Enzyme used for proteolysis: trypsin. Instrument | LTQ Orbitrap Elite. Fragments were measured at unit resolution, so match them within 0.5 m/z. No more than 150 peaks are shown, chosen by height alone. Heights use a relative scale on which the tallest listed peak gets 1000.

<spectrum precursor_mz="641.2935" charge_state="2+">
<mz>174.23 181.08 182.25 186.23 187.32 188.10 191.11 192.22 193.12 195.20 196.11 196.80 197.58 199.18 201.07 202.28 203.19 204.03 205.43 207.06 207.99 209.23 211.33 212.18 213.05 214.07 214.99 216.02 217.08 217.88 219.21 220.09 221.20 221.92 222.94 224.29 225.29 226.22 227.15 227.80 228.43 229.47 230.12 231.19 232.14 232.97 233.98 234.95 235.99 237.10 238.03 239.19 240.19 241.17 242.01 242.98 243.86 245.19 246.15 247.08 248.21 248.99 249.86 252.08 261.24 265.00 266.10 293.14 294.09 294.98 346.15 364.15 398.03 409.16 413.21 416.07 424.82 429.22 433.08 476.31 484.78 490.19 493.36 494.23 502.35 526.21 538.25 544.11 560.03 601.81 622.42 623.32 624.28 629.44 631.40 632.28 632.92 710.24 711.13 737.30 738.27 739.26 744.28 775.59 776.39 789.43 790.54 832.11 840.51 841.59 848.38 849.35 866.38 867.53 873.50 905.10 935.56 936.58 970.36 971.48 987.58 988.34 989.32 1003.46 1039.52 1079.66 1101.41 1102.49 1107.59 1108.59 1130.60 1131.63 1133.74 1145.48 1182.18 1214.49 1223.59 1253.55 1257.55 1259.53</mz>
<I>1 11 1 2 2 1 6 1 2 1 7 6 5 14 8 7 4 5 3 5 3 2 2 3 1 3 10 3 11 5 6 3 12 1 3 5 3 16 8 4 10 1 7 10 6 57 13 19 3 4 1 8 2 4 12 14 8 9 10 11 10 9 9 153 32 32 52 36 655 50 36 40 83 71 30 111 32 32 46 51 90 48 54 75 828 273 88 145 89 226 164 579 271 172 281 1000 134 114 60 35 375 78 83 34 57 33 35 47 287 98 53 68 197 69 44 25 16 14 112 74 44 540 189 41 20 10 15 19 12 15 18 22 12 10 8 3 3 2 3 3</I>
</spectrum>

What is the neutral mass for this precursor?
Multiplying (m/z − 1.00728) by 2 gives a neutral mass of 1280.572 Da.

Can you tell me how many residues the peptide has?
The peptide is 10 residues long.

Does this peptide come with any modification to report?
The answer is yes: a heavy SILAC label on R10.

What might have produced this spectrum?
  YDHQAEEDLR(+6) (confidence 99%)

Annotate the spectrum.
294.09 is y2, 409.16 is y3, 538.25 is y4, 738.27 is y6, 866.38 is y7, 1003.46 is y8, 502.35 is y8²⁺, 560.03 is y9²⁺, 416.07 is b3, 544.11 is b4, 744.28 is b6, 988.34 is b8, 848.38 is y7-H2O, 849.35 is y7-NH3, 398.03 is b3-H2O, 526.21 is b4-H2O, 970.36 is b8-H2O, 632.28 is p-H2O²⁺, 739.26 is y6 13C, 867.53 is y7 13C, 971.48 is b8-H2O 13C, 989.32 is b8 13C

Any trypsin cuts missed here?
Missed sites: 0.

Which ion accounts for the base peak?
mz=632.28; ion=p-H2O²⁺; description=the whole peptide after loss of water

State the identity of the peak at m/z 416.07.
It is b3 at m/z 416.07: the first 3 residues (YDH), charge 1+.